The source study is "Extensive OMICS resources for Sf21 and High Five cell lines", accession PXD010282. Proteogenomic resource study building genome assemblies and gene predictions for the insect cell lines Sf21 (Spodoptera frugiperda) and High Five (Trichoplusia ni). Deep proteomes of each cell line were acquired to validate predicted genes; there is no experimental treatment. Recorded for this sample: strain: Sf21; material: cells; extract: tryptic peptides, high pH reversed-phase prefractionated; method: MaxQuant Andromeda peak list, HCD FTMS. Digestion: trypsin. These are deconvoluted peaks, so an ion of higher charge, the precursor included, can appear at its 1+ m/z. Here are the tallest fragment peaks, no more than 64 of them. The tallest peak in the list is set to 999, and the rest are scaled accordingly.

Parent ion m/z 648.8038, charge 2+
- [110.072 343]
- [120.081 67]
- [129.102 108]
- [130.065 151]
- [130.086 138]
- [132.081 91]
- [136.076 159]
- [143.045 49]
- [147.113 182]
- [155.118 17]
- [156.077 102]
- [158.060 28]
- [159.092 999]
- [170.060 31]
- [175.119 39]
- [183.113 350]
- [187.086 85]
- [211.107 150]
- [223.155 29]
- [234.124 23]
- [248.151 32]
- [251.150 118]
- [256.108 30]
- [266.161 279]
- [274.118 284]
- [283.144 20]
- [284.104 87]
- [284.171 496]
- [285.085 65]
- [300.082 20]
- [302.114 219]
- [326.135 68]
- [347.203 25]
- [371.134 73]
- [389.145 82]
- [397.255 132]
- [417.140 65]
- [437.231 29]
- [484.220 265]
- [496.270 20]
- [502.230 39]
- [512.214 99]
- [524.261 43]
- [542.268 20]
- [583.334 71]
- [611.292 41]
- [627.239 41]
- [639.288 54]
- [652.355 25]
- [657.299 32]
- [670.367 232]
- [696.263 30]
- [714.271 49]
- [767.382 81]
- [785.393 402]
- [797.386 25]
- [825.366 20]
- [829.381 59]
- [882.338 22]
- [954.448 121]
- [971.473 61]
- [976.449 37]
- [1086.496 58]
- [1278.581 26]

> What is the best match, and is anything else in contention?
(-17.03)-QVDWDSWLHK
Confidence: 99%
Not ruled out: nothing close

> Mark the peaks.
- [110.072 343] imm. H
- [120.081 67] ?
- [129.102 108] y(1)-H2O
- [130.065 151] ?
- [130.086 138] y(1)-NH3
- [132.081 91] ?
- [136.076 159] ?
- [143.045 49] ?
- [147.113 182] y(1)
- [155.118 17] ?
- [156.077 102] ?
- [158.060 28] ?
- [159.092 999] imm. W
- [170.060 31] ?
- [175.119 39] ?
- [183.113 350] a(2)
- [187.086 85] ?
- [211.107 150] b(2)
- [223.155 29] LH-CO internal
- [234.124 23] ?
- [248.151 32] ?
- [251.150 118] LH internal
- [256.108 30] SW-H2O internal
- [266.161 279] y(2)-H2O
- [274.118 284] SW internal
- [283.144 20] ?
- [284.104 87] ?
- [284.171 496] y(2)
- [285.085 65] ?
- [300.082 20] ?
- [302.114 219] DW internal
- [326.135 68] b(3)
- [347.203 25] ?
- [371.134 73] WDS-H2O internal
- [389.145 82] WDS internal
- [397.255 132] y(3)
- [417.140 65] DWD internal
- [437.231 29] WLH internal
- [484.220 265] a(4)
- [496.270 20] ?
- [502.230 39] DSWL internal
- [512.214 99] b(4)
- [524.261 43] SWLH internal
- [542.268 20] ?
- [583.334 71] y(4)
- [611.292 41] ?
- [627.239 41] b(5)
- [639.288 54] ?
- [652.355 25] y(5)-H2O
- [657.299 32] ?
- [670.367 232] y(5)
- [696.263 30] b(6)-H2O
- [714.271 49] b(6)
- [767.382 81] y(6)-H2O
- [785.393 402] y(6)
- [797.386 25] ?
- [825.366 20] ?
- [829.381 59] ?
- [882.338 22] b(7)-H2O
- [954.448 121] y(7)-NH3
- [971.473 61] y(7)
- [976.449 37] ?
- [1086.496 58] y(8)
- [1278.581 26] ?

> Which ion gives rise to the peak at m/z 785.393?
Peak at m/z 785.393, assigned y(6): the last 6 residues (DSWLHK), charge 1+.